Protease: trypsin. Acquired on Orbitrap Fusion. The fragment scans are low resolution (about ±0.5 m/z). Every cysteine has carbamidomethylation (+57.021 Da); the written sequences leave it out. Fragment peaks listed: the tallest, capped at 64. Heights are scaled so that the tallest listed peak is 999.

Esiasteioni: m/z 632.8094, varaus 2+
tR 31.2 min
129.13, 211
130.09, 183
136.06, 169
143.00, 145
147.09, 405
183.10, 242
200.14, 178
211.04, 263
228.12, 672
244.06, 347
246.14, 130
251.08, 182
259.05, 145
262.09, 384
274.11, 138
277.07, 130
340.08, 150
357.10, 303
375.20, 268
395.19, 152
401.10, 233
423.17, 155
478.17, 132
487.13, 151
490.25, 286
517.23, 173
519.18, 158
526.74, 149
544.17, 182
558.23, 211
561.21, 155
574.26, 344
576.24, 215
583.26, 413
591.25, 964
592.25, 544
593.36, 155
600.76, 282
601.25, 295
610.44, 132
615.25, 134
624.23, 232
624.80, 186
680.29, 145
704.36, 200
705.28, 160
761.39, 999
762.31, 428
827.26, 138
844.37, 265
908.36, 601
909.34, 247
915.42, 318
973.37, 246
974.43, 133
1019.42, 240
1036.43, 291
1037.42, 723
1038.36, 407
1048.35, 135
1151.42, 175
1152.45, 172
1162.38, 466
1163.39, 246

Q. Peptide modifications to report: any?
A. Yes, the peptide has oxidation on M4.

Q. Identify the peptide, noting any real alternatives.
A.
1) LNEM[+15.9949]GITDIDK 99%

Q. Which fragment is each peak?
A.
129.13 → y1-H2O
147.09 → y1
200.14 → a2
211.04 → b2-NH3
228.12 → b2
244.06 → y2-H2O
262.09 → y2
340.08 → b3-NH3
357.10 → b3
375.20 → y3
487.13 → b4-NH3
490.25 → y4
519.18 → y9++
544.17 → b5-NH3
561.21 → b5
574.26 → y5-NH3
576.24 → y10++
591.25 → y5
704.36 → y6
761.39 → y7
762.31 → y7 M+1
908.36 → y8
909.34 → y8 M+1
1019.42 → y9-H2O
1037.42 → y9
1038.36 → y9 M+1
1151.42 → y10

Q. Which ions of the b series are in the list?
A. b2, b3 and b5.

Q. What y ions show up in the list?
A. y1, y2, y3, y4, y5, y6, y7, y8, y9 and y10.